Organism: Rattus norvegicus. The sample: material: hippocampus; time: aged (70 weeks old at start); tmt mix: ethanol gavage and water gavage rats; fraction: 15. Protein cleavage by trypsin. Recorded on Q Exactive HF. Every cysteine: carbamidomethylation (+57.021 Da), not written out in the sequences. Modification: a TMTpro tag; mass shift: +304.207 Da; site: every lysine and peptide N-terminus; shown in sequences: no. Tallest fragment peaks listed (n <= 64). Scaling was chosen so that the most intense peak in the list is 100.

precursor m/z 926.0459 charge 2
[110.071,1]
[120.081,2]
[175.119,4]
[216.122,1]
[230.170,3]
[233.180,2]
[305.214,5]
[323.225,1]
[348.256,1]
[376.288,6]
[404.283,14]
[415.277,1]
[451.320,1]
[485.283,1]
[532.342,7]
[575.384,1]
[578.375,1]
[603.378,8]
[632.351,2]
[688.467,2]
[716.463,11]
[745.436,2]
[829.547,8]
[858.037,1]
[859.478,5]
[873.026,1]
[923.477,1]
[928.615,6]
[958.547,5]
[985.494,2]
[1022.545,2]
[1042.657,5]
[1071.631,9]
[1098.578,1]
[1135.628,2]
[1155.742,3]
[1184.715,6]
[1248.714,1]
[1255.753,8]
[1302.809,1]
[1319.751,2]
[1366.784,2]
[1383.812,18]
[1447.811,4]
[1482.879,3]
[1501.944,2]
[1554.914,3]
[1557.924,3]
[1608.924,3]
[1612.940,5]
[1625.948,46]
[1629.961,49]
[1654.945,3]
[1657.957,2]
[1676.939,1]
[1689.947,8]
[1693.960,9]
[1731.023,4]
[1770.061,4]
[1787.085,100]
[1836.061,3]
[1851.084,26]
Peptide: VQAILVNIFGGIM[Oxidation]R 99%
Chemical formula: C78[13C]7H144N20[15N]2O21S | Monoisotopic mass: 1850.0773 Da | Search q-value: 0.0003 | Protein: Succinate--CoA ligase [ADP-forming] subunit beta, mitochondrial (Sucla2, A0A8I6A1U8) | Position in protein: 358-371 | Order taken from the database: G10-M13
Labelled peaks: 120.08: imm F, 175.12: y1, 305.21: tag ion, 376.29: a1, 404.28: b1, 485.28: y5-CH4SO, 532.34: b2, 575.38: a3, 603.38: b3, 632.35: y6-CH4SO, 688.47: a4, 716.46: b4, 745.44: y7-CH4SO, 829.55: b5, 859.48: y8-CH4SO, 923.48: y8, 928.62: b6, 958.55: y9-CH4SO, 1022.55: y9, 1042.66: b7, 1071.63: y10-CH4SO, 1135.63: y10, 1155.74: b8, 1184.72: y11-CH4SO, 1248.71: y11, 1255.75: y12-CH4SO, 1302.81: b9, 1319.75: y12, 1383.81: y13-CH4SO, 1447.81: y13, 1851.08: precursor